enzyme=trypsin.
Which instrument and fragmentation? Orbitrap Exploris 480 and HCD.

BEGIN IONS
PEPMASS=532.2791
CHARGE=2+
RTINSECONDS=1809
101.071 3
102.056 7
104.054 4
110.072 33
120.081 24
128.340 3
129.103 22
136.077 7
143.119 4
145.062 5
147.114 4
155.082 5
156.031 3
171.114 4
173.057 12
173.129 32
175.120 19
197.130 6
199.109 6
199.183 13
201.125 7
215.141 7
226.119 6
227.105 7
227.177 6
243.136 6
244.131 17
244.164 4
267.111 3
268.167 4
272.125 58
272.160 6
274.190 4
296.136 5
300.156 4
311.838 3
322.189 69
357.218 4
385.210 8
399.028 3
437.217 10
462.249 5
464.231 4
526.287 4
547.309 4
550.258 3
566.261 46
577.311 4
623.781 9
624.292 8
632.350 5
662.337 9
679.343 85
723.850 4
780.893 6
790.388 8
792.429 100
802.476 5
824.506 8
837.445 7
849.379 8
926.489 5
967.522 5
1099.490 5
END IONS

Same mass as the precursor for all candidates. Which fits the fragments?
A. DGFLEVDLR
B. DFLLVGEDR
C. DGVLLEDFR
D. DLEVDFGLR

Best fit: C

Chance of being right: 99%
Ions assigned:
y6 792.43
y5 679.34
y2 322.19
b3 272.13
y4 566.26
imm(F) 120.08
y1 175.12
a3 244.13
int(LL-CO) 199.18
b2 173.06
y3 437.22
b4 385.21
imm(E) 102.06
int(LE-CO) 215.14
int(LL) 227.18
int(LE) 243.14
a2 145.06
a4 357.22
Likely interfering peptide: SLASHALSIFGDHQDVMAAR (4+), giving b2 201.13, b3 272.16, y5 547.31, y6 662.34, y7 790.39